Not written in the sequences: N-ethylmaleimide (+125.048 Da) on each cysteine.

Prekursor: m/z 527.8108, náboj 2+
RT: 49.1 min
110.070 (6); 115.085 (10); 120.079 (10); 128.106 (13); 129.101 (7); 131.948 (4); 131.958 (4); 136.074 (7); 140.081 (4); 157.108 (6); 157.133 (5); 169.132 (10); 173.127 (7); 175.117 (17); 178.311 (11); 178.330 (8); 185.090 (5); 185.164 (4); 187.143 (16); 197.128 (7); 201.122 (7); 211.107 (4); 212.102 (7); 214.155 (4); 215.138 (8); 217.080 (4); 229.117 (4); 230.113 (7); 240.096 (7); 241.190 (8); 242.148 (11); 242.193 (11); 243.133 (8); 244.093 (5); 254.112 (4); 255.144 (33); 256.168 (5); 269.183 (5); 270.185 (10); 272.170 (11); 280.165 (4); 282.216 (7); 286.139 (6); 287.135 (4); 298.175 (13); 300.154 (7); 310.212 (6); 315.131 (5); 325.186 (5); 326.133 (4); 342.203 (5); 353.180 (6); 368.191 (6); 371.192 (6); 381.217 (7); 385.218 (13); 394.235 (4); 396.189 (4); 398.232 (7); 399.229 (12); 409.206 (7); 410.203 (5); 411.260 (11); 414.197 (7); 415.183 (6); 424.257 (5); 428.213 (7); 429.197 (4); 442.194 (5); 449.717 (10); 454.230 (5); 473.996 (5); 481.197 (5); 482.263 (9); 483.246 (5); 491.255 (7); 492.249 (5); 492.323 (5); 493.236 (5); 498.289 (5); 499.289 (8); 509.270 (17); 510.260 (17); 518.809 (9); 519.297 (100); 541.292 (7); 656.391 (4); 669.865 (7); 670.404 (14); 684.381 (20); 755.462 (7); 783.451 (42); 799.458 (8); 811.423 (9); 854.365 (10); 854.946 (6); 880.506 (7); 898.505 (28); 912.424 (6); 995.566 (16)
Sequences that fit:
* RVEWLVPR: 0.99
Theoretical neutral mass: 1053.6083 Da; Precursor error: -1.2 ppm; Explained intensity: 35%; Bonds covered: 6 of 7; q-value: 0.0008
Fragment matches: y_1 175.117, y_2 272.170, y_5 670.404, y_6 799.458, y_7 898.505, b_3 385.218, b_5 684.381, b_6 783.451, b_7 880.506, y_1-H2O 157.108, y_2-NH3 255.144, b_3-NH3 368.191, p-H2O²⁺ 518.809, p-NH3²⁺ 519.297, internal-LVP 310.212

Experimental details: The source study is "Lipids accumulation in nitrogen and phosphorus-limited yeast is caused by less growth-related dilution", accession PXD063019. The study's record names Yarrowia lipolytica and Rhodotorula toruloides. Conditions of this sample: strain: IFO0880; material: cells; method: label-free data-dependent acquisition, Orbitrap Fusion Lumos. Protease used: trypsin. Fragmentation method: HCD.